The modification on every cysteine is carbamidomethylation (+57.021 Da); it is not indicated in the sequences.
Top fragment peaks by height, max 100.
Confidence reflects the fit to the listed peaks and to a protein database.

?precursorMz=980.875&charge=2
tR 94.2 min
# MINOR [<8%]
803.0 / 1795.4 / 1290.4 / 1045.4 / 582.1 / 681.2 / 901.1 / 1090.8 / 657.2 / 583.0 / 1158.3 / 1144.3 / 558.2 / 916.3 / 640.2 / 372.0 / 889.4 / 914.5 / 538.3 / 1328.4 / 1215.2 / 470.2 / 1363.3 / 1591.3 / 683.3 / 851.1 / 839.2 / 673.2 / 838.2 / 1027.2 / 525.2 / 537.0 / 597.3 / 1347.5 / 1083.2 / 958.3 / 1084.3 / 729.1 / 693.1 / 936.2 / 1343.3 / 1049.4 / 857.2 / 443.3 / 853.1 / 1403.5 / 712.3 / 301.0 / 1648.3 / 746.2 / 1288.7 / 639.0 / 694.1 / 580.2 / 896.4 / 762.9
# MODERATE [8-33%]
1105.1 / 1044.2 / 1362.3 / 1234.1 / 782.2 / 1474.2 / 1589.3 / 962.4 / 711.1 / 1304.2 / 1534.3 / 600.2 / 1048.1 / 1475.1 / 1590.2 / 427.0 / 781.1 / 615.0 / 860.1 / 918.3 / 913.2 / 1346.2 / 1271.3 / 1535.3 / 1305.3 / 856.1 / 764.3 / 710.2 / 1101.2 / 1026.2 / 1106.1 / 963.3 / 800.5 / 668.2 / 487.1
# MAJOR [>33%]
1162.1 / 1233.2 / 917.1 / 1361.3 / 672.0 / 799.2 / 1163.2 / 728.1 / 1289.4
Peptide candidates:
1. NDAADLGAAGGMGGMGGMGGM[Oxidation]M[Oxidation] [strong]
2. NDAADLGAAGGMGGMGGM[Oxidation]GGM[Oxidation]M [very weak]
Modifications: oxidation on M21 and oxidation on M22
Chemical formula: C73H121N23O30S5
Calculated mass: 1959.7253 Da
Matched intensity: 83%
Cleavages seen: 18 of 21
Precursor neutral mass: 1959.735 Da
Fragment matches under the best match:
  427.0 y4
  615.0 y6
  672.0 y7
  803.0 y8
  860.1 y9
  917.1 y10
  1048.1 y11
  1105.1 y12
  1162.1 y13
  1233.2 y14
  1304.2 y15
  1361.3 y16
  1474.2 y17
  1589.3 y18
  301.0 b3
  372.0 b4
  487.1 b5
  600.2 b6
  657.2 b7
  728.1 b8
  799.2 b9
  856.1 b10
  913.2 b11
  1044.2 b12
  1101.2 b13
  1158.3 b14
  1289.4 b15
  1346.2 b16
  1403.5 b17
  1534.3 b18
  1648.3 b20
  1795.4 b21
  1215.2 y14-H2O
  1343.3 y16-H2O
  582.1 b6-H2O
  639.0 b7-H2O
  640.2 b7-NH3
  710.2 b8-H2O
  711.1 b8-NH3
  781.1 b9-H2O
  782.2 b9-NH3
  838.2 b10-H2O
  839.2 b10-NH3
  1026.2 b12-H2O
  1083.2 b13-H2O
  1271.3 b15-H2O
  1328.4 b16-H2O
  673.2 y7 isotope
  712.3 b8-NH3 isotope
  729.1 b8 isotope
  857.2 b10 isotope
  918.3 y10 isotope
  1106.1 y12 isotope
  1163.2 y13 isotope
  1234.1 y14 isotope
  1290.4 b15 isotope
  1305.3 y15 isotope
  1362.3 y16 isotope
  1475.1 y17 isotope
  1535.3 b18 isotope
  1590.2 y18 isotope

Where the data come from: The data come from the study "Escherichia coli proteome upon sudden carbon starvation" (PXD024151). Species sampled: Escherichia coli. Proteolysis: trypsin. Instrument = LTQ Orbitrap Elite; fragmentation = CID. Fragment masses are of low resolution, good to about 0.5 m/z.